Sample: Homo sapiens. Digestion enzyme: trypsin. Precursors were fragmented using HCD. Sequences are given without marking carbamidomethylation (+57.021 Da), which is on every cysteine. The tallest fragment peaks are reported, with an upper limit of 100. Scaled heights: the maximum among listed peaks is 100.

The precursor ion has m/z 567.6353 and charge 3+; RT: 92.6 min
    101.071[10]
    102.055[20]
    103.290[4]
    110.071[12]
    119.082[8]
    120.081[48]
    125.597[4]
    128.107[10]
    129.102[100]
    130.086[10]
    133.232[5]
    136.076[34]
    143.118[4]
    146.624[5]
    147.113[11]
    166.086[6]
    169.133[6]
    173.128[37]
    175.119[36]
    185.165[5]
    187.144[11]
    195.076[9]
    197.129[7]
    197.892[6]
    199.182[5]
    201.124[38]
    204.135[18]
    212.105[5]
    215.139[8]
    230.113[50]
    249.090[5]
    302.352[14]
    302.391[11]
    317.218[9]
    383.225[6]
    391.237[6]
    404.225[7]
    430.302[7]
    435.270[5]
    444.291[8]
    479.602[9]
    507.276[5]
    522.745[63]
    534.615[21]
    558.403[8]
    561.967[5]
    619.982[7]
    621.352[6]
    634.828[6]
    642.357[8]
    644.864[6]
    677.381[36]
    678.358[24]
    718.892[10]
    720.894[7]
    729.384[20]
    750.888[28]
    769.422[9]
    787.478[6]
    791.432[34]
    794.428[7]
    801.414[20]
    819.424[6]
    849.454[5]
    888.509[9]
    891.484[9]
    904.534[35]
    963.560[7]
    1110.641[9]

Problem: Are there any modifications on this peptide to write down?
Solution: Yes. Modification(s): oxidation on M3.

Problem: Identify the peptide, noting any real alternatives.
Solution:
  VTM(ox)NEFEYLKLLGK 99%

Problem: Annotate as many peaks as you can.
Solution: 129.102: y1-H2O | 120.081: imm(F) | 201.124: b2 | 173.128: a2 | 677.381: y11++ | 136.076: imm(Y) | 750.888: y12++ | 534.615: y13+++ | 801.414: y13++ | 102.055: imm(E) | 204.135: y2 | 147.113: y1 | 718.892: y12-CH4SO++ | 130.086: y1-NH3 | 317.218: y3 | 769.422: y13-CH4SO++ | 1110.641: y9 | 558.403: y5 | 430.302: y4 | 561.967: p-NH3+++